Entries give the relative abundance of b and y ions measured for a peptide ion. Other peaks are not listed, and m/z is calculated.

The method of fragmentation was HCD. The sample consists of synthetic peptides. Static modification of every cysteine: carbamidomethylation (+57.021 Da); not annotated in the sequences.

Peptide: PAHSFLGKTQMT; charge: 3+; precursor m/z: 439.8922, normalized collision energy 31
120.066=100 y1
153.582=4 b3++
169.097=11 b2
197.098=13 b4++
251.106=17 y2
270.632=27 b5++
306.156=51 b3
327.174=10 b6++
355.685=2 b7++
379.165=5 y3
393.188=69 b4
419.732=6 b8++
480.212=5 y4
534.285=14 b10++
540.257=77 b5
608.307=7 y5
653.341=31 b6
665.329=63 y6
710.362=23 b7
778.413=16 y7
838.457=9 b8
939.505=2 b9
1067.563=2 b10

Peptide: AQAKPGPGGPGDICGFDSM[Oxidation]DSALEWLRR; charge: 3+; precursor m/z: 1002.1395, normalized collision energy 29
175.119=24 y1
200.103=100 b2
271.140=81 b3
315.695=5 y4++
399.235=13 b4
496.288=6 b5
515.793=31 y8++
553.309=5 b6
630.383=6 y4
690.340=17 y11++
707.383=4 b8
986.456=12 y16++
1030.579=17 y8
1033.506=10 b12
1149.518=6 y20++
1255.065=7 y23++
1303.592=64 y24++
1379.674=8 y11

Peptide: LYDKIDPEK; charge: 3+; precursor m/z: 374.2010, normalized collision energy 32
147.113=26 y1
187.108=1 y3++
276.155=13 y2
277.155=3 b2
365.211=5 y6++
373.208=100 y3
392.182=1 b3
422.724=4 y7++
423.224=3 b7++
488.235=15 y4
504.256=3 y8++
520.277=7 b4
601.319=15 y5
633.361=1 b5
729.414=8 y6
748.388=1 b6
844.441=8 y7
845.440=5 b7

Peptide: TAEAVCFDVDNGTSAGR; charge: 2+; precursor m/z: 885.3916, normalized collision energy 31
173.092=48 b2
175.119=4 y1
232.140=8 y2
302.135=46 b3
303.178=9 y3
373.172=72 b4
390.210=12 y4
472.240=15 b5
491.257=2 y5
548.279=12 y6
632.271=3 b6
649.775=3 y12++
662.322=38 y7
777.349=39 y8
779.339=3 b7
876.417=45 y9
991.444=60 y10
1138.512=57 y11
1298.543=100 y12
1397.611=22 y13
1468.649=8 y14

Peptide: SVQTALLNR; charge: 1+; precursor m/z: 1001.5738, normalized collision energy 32
175.119=100 y1
187.108=13 b2
289.162=16 y2
315.166=28 b3
402.246=12 y3
416.214=28 b4
487.251=71 b5
515.330=15 y4
586.367=22 y5
600.335=56 b6
687.415=18 y6
713.419=20 b7